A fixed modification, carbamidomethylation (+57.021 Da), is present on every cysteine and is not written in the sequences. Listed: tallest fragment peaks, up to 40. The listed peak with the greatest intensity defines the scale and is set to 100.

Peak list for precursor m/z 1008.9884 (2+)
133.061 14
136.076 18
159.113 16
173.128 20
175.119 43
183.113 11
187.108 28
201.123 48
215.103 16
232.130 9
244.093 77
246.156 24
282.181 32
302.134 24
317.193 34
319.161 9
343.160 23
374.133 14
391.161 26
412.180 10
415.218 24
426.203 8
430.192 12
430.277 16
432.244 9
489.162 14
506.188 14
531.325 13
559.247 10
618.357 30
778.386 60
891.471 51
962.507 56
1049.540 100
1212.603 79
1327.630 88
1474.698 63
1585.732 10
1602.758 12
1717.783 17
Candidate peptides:
1. LSVDQFDYSALCSTLAAR [99%]
Modified residues: only the fixed ones
Molecular formula: C87H137N23O30S
Monoisotopic mass: 2015.9622 Da
Intensity explained: 92%
Cleavages seen: 16 of 17
Matched peaks: y(10) 1049.540, y(12) 1327.630, y(11) 1212.603, internal DQ 244.093, y(13) 1474.698, y(7) 778.386, y(9) 962.507, y(8) 891.471, b(2) 201.123, y(1) 175.119, y(3) 317.193, b(3)-H2O 282.181, y(6) 618.357, internal SV 187.108, internal DQF 391.161, b(4) 415.218, internal SVD 302.134, y(2) 246.156, internal VDQ 343.160, a(2) 173.128, immonium Y 136.076, y(15) 1717.783, internal VD 215.103, internal SV-CO 159.113, y(4) 430.277, internal DQFD 506.188, y(5) 531.325, internal SVDQ 430.192, y(14) 1602.758, b(2)-H2O 183.113, y(14)-NH3 1585.732

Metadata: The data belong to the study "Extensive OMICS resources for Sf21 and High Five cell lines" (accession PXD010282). Species listed for the study: Spodoptera frugiperda and Trichoplusia ni. Sample details: strain: Sf21; material: cells; extract: tryptic peptides, high pH reversed-phase prefractionated; method: MaxQuant Andromeda peak list, HCD FTMS. Enzymatic digestion was performed using trypsin. Multiply charged fragments may be listed at their singly charged m/z, since the data were charge-deconvoluted.